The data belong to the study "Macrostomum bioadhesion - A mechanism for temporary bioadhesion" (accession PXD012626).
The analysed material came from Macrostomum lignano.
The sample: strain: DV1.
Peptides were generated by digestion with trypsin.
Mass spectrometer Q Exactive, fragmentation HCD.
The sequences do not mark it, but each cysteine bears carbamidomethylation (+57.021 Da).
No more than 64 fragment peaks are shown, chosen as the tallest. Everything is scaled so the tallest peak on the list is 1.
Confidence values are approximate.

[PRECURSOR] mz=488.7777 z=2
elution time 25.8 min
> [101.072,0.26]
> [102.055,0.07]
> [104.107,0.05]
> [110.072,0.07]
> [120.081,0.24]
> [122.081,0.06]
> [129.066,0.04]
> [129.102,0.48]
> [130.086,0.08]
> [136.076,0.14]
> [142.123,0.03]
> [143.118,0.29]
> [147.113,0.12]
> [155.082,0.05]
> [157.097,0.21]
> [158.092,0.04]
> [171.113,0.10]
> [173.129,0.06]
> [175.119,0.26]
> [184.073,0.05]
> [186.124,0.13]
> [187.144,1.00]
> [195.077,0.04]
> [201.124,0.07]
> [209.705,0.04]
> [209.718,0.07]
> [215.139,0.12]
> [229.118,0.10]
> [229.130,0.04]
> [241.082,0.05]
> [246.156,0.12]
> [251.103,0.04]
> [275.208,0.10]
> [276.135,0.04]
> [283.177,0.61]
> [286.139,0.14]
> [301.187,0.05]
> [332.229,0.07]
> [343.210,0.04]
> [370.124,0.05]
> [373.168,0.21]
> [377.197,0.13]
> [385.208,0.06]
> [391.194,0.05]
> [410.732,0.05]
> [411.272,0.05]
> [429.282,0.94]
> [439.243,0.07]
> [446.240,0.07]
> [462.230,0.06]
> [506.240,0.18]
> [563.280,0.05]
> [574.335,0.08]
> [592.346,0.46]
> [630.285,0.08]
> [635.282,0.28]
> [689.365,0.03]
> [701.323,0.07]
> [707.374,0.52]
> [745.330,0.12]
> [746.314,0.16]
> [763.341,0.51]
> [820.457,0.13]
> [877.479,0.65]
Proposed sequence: VGIDYPGKK
Match probability: 0.50
Alternative assignments: VGLDYPGKK (0.50)
The sequence fits with Ile and with Leu.
Peak annotations for the first candidate: 129.102 a2, 130.086 y1-NH3, 136.076 immonium Y, 147.113 y1, 157.097 b2, 275.208 y2, 283.177 int. PGK, 286.139 int. GID, 332.229 y3, 385.208 b4, 410.732 y7^2, 411.272 y4-H2O, 429.282 y4, 439.243 y8^2, 446.240 int. YPGK, 592.346 y5, 689.365 y6-H2O, 707.374 y6, 820.457 y7, 877.479 y8
Apparently also in the isolation window: TLQEEMAR/2 at m/z 489.24, with 175.119 y1, 215.139 b2, 246.156 y2, 377.197 y3, 506.240 y4, 635.282 y5, 763.341 y6